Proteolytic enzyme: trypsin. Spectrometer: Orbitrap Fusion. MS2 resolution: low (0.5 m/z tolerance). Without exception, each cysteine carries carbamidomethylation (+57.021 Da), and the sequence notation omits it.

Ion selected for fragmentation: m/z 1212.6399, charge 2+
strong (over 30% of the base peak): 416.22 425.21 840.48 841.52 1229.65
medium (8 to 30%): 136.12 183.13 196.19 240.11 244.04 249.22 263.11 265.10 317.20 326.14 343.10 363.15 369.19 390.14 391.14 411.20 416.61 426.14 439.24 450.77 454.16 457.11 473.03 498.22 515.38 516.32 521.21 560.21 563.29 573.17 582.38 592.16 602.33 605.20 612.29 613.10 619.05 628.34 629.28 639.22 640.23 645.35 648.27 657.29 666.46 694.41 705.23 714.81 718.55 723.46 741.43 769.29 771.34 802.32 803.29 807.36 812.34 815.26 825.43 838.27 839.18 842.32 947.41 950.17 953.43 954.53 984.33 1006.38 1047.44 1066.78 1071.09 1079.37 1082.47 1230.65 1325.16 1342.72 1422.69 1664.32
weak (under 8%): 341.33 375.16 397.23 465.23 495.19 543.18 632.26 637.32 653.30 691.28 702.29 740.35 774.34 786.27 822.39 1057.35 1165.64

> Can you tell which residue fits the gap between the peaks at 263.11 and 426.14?
The residue mass of tyrosine (Y) is 163.06, which matches the gap of 163.03.

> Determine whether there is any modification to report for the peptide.
No modification to report.

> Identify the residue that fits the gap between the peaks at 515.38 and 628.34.
gap=112.96; residue=leucine or isoleucine (L/I); residue mass=113.08

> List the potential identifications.
FDYINNDEALYLLPDIVVGLK (0.99)

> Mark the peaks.
y8 840.48
y4 416.22
y11 1229.65
y8 M+1 841.52
b3 426.14
imm Y 136.12
y9 953.43
y11 M+1 1230.65
b2 263.11
y6 628.34
y3 317.20
y10 1066.78
y5 515.38
y9 M+1 954.53
b4-H2O 521.21
y6 M+1 629.28
b9 1082.47
y12 1342.72
b5 653.30
y8-H2O 822.39

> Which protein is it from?
Methyltransferase type 11 (Tery_2390, Q112G6), residues 126 to 146.

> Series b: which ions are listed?
b2, b3, b5 and b9.

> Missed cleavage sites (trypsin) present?
None.

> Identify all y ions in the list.
y3, y4, y5, y6, y8, y9, y10, y11 and y12.